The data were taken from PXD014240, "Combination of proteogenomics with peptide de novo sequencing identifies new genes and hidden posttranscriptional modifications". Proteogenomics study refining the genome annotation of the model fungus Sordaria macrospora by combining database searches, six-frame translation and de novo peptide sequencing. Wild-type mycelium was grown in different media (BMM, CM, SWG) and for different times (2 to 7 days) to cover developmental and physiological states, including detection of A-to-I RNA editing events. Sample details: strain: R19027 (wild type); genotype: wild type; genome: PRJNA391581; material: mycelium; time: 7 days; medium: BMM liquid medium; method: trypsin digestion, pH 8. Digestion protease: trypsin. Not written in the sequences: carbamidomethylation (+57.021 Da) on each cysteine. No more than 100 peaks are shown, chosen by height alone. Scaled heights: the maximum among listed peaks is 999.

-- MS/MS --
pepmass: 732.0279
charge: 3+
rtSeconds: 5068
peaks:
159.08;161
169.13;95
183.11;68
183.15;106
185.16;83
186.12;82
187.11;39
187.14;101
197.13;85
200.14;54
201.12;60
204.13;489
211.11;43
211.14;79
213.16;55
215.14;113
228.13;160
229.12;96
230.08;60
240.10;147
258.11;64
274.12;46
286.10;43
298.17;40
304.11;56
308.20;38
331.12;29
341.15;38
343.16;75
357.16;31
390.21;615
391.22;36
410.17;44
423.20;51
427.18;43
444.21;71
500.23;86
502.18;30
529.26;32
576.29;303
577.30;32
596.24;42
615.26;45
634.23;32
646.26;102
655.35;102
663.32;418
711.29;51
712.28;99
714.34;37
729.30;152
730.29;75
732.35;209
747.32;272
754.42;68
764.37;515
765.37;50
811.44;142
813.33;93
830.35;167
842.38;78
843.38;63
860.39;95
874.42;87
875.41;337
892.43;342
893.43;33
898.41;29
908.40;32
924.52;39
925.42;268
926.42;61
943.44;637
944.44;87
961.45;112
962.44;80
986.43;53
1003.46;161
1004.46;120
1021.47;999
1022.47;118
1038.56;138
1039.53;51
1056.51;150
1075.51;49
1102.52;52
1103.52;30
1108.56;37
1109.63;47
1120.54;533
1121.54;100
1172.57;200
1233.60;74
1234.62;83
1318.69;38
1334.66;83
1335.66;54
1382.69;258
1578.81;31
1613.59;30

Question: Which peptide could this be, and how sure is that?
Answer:
#1 INDTSDTLTLVEQTSWWGK, probability 0.99

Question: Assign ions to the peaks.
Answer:
y2	204.13
y3	390.21
y4	576.29
y5	663.32
y6	764.37
y7	892.43
y8	1021.47
y9	1120.54
y11	1334.66
b2	228.13
b3	343.16
b4	444.21
b6	646.26
b7	747.32
b8	860.39
b9	961.45
y2-H2O	186.12
y2-NH3	187.11
y7-H2O	874.42
y7-NH3	875.41
y8-H2O	1003.46
y9-H2O	1102.52
b2-NH3	211.11
b4-NH3	427.18
b7-H2O	729.30
b7-NH3	730.29
b9-H2O	943.44
b10-H2O	1056.51
a2	200.14
internal LV-CO	185.16
internal TL-CO	187.14
internal TL-H2O	197.13
internal VE-CO	201.12
internal LV	213.16
internal TL	215.14
internal VE	229.12
internal ND	230.08
internal EQ-H2O	240.10
internal EQ	258.11
internal SW	274.12
internal DTS-H2O	286.10
internal DTS	304.11
internal NDT	331.12
y3 isotope	391.22
y4 isotope	577.30
y6 isotope	765.37
y7 isotope	893.43
b9-H2O isotope	944.44
y8-H2O isotope	1004.46
y8 isotope	1022.47
y9-H2O isotope	1103.52
y9 isotope	1121.54
y11 isotope	1335.66